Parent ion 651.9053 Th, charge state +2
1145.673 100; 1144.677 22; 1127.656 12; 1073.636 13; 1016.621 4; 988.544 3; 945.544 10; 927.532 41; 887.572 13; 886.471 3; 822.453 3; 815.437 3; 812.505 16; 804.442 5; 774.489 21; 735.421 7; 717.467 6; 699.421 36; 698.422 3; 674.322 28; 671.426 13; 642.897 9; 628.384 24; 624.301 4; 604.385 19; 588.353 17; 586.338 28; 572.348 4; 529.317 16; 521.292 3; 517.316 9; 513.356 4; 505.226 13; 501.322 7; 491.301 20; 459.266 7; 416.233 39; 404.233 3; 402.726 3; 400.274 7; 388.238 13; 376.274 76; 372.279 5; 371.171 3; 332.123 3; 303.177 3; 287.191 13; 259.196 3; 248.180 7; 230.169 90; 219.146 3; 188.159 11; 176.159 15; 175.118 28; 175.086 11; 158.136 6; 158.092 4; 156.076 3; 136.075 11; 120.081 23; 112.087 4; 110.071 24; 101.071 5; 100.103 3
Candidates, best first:
#1 [TMT6plex]-GELGIIDK[TMT6plex] - high
PTMs: a TMT 6/10/11-plex tag on the N-terminus and a TMT 6/10/11-plex tag on K8
Formula: C53[13C]8H105N11[15N]2O17
Calculated monoisotopic mass: 1301.7960 Da
Error: -0.0 ppm
Share of listed intensity explained: 50%
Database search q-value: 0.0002
Protein: 3'(2'),5'-bisphosphate nucleotidase 1 (NEMVEDRAFT_v1g210710, A7SDS6)
Protein positions: 33-40
Residues whose order the peaks leave open: none
Fragment assignments: 230.169 is cleaved tag | 259.196 is a1 | 287.191 is b1 | 376.274 is y1 | 388.238 is a2 | 416.233 is b2 | 491.301 is y2 | 501.322 is a3 | 529.317 is b3 | 586.338 is b4 | 604.385 is y3 | 642.897 is precursor-H2O^2+ | 671.426 is a5 | 699.421 is b5 | 717.467 is y4 | 774.489 is y5 | 812.505 is b6 | 887.572 is y6 | 927.532 is b7 | 1016.621 is y7

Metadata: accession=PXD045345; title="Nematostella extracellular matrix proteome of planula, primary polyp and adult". Sampled organism(s): Nematostella vectensis. Sample conditions: material: decellularized mesoglea (extracellular matrix). Peptides were produced with trypsin as the protease. What were the spectra measured on? Q Exactive.